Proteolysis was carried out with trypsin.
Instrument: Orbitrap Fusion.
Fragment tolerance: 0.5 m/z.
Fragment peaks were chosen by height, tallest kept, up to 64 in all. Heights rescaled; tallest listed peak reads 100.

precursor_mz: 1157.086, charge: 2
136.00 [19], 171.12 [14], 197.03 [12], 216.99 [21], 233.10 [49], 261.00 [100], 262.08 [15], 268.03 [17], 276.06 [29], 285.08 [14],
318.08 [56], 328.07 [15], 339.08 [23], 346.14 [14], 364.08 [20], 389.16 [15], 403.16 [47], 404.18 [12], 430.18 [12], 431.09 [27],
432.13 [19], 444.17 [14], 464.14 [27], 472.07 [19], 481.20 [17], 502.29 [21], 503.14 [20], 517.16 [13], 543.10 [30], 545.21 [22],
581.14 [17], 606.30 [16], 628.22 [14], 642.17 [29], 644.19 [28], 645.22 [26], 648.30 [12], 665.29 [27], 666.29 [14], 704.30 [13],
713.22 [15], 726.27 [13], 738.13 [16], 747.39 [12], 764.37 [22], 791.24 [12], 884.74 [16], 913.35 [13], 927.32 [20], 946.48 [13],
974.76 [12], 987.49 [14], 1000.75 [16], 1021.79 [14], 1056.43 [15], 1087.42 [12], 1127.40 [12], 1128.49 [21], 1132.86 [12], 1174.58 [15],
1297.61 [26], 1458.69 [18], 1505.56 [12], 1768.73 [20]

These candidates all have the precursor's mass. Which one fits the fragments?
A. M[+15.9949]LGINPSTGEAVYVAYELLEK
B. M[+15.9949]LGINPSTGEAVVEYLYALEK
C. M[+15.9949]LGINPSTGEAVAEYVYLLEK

The answer is C. Matches (b and y ions) = 13 for A, 12 for B and 17 for C.

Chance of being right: 99%
Peak labels: 136.00: imm(Y), 233.10: a2, 261.00: b2, 276.06: y2, 318.08: b3, 389.16: y3, 403.16: a4, 431.09: b4, 502.29: y4, 517.16: a5, 545.21: b5, 642.17: b6, 648.30: y5-17, 665.29: y5, 666.29: y5 13C, 747.39: y6-17, 764.37: y6, 927.32: y7, 1056.43: y8, 1087.42: b11, 1127.40: y9, 1297.61: y11, 1768.73: y16